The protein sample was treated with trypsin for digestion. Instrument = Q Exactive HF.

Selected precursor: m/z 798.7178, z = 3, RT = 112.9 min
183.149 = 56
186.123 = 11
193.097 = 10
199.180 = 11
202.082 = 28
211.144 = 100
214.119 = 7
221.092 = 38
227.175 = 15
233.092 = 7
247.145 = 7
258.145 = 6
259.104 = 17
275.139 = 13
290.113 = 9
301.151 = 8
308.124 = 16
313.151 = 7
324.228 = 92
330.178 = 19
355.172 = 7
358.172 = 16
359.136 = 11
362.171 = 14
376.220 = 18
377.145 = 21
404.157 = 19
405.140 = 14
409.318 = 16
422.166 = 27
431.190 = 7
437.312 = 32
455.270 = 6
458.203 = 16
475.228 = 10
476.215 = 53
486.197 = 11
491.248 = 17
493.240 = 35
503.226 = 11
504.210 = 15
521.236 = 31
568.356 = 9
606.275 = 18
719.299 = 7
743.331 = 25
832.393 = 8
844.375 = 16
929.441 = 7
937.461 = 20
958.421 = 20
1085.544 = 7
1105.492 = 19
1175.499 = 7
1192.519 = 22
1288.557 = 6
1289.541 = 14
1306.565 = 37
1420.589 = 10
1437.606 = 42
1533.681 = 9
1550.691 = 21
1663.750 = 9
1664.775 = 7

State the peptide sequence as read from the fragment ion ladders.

Precursor: m/z 798.7178; charge: 3+; neutral mass: 2393.132 Da.

y series from the C-terminal end, starting value H2O + H+ (19.018):
y ion 376.220: +357.202 = a gap, not read here
y ion 491.248: +115.028 = D
y ion 606.275: +115.027 = D
y ion 743.331: +137.056 = H
y ion 844.375: +101.044 = T
y ion 958.421: +114.046 = N
y ion 1105.492: +147.071 = F
y ion 1192.519: +87.027 = S
y ion 1306.565: +114.046 = N
y ion 1437.606: +131.041 = M
y ion 1550.691: +113.085 = L/I
What remains between the final y ion and the whole peptide (MH+)? 843.45 = a gap, not read here

The b series is read from the N-terminus and starts from a proton (1.007):
b2 221.092: +220.085 = a gap that fits G + Y (order open)
b3 308.124: +87.032 = S
b4 422.166: +114.042 = N
b5 521.236: +99.070 = V

The complement of y 1550.691 lies 323.22 from b 521.236: a gap, not read here

These singly charged ions give only part of the sequence: [gap 220.085]SNV[gap 323.22]LMNSFNTHDD[gap 357.202]. Read L as L or I.

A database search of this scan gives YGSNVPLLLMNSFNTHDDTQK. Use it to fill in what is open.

- YG: calculated 220.085, observed 220.085
- PLL: calculated 323.221, observed 323.22
- TQK: calculated 357.201, observed 357.202
Its calculated mass is 2393.132 Da, and the precursor gives 2393.132.

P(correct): 0.99
Interpreted peaks: int(PL-CO) (183.149), int(NV-CO) (186.123), a2 (193.097), int(LL-CO) (199.180), int(SN) (202.082), int(PL) (211.144), int(NV) (214.119), b2 (221.092), int(LL) (227.175), y2-NH3 (258.145), int(GSN) (259.104), b3-H2O (290.113), int(SNV) (301.151), b3 (308.124), int(PLL) (324.228), int(GSNV) (358.172), y3 (376.220), b4-H2O (404.157), b4-NH3 (405.140), b4 (422.166), int(PLLL) (437.312), y4 (491.248), a5 (493.240), b5-H2O (503.226), b5-NH3 (504.210), b5 (521.236), int(PLLLM) (568.356), y5 (606.275), y12^2+ (719.299), y6 (743.331), y14^2+ (832.393), y7 (844.375), y16^2+ (937.461), y8 (958.421), y9 (1105.492), y10-NH3 (1175.499), y10 (1192.519), y11-H2O (1288.557), y11-NH3 (1289.541), y11 (1306.565), y12-NH3 (1420.589), y12 (1437.606), y13-NH3 (1533.681), y13 (1550.691)